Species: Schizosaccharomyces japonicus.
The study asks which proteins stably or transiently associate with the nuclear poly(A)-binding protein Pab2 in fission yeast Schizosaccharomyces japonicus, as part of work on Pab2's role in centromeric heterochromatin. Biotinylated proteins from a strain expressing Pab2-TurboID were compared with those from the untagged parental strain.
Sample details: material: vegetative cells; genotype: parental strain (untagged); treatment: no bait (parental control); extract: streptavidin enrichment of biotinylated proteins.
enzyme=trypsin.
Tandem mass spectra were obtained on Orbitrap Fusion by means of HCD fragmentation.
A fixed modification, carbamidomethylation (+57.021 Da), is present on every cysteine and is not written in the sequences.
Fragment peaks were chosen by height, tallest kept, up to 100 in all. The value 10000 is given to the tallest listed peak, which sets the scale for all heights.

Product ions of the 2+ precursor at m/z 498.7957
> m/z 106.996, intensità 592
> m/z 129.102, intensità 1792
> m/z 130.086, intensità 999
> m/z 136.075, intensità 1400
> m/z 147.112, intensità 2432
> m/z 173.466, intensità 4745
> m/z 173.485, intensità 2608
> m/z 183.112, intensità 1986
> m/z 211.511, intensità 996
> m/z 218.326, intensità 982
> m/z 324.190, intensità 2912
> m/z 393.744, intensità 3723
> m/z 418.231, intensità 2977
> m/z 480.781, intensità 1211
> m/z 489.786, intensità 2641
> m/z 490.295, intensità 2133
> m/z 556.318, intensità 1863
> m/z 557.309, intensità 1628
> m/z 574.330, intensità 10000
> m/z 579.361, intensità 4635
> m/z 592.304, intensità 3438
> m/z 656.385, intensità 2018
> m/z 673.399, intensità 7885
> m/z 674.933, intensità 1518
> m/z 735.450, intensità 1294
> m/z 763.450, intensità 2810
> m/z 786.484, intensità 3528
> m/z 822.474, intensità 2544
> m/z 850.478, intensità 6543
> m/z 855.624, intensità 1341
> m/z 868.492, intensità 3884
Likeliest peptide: [-17.0265]-QVIVRPSSK (prob. 0.99)
PTMs: cyclisation to pyroglutamate on the N-terminus
Molecular formula: C44H77N13O13
Monoisotopic mass: 995.5764 Da
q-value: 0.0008
Neutral mass: 995.577 Da
Order not shown by the fragments: Q1-V2, P6-S7
Ions assigned: 129.102 [y1-H2O]; 130.086 [y1-NH3]; 147.112 [y1]; 183.112 [a2]; 324.190 [b3]; 393.744 [y7^2]; 418.231 [y4]; 489.786 [precursor-H2O^2]; 556.318 [y5-H2O]; 557.309 [y5-NH3]; 574.330 [y5]; 579.361 [b5]; 673.399 [y6]; 735.450 [a7]; 763.450 [b7]; 786.484 [y7]; 850.478 [b8]